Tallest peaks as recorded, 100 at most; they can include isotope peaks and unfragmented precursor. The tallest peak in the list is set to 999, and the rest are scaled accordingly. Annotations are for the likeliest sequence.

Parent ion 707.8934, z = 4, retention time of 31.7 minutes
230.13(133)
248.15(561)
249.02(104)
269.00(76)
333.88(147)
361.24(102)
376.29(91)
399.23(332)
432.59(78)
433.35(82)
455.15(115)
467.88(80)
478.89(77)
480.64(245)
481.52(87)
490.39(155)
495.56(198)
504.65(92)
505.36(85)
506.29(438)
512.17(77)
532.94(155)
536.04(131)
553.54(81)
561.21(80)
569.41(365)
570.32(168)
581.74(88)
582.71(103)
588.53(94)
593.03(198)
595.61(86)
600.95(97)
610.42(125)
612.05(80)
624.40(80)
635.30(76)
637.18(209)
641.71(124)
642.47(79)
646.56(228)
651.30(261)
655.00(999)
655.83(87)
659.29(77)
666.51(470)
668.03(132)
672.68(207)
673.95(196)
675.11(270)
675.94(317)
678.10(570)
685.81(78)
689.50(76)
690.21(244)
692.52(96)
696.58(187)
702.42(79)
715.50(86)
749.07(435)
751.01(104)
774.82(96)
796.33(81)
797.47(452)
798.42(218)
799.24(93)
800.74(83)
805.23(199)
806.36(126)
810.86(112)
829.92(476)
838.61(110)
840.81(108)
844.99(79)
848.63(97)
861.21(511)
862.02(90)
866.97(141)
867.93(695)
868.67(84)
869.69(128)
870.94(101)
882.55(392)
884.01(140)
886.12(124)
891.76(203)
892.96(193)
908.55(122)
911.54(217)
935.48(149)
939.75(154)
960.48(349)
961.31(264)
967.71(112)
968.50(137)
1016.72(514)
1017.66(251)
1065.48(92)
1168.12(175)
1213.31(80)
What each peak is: y4 (506.29), y5++ +K(+229.16) (432.59), y6 +P (960.48), y10++ (655.00), y12++ +ST (749.07), y15++ +PGL (882.55), y17++ +GG (939.75), y19++ +PG (1016.72), y19+++ (678.10), y23+++ (867.93), b6 (797.47), b6++ (399.23), b10 (1065.48), b12++ +PG (610.42), b6 isotope (798.42), y6 isotope (961.31)
Top hit: MPGGPK(+229.16)PGGGPGLSTPGGHPK(+229.16)PPHR
Est. probability: 0.99
Competing matches: none close
Modified residues: a TMT 6/10/11-plex tag on K6 and a TMT 6/10/11-plex tag on K21
Chemical formula: C120[13C]8H204N36[15N]2O32S
Monoisotopic mass: 2827.5434 Da
Intensity explained: 33%
Bonds covered: 10 of 24
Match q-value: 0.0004
Organism: Homo sapiens
Precursor neutral mass: 2827.544 Da

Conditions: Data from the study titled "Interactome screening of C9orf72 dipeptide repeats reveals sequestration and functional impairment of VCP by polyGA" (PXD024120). The sample was taken from Homo sapiens. Sample details: strain: HEK293T; material: cells; extract: streptavidin pull-down of biotinylated proteins; mixed conditions: BioID2 alone, BioID2-polyGP, -polyGA, -polyPA, -polyGR, -polyPR, pools. The sample was digested using trypsin. Setup: Orbitrap Fusion Lumos, CID. The fragment scans are low resolution (about ±0.5 m/z).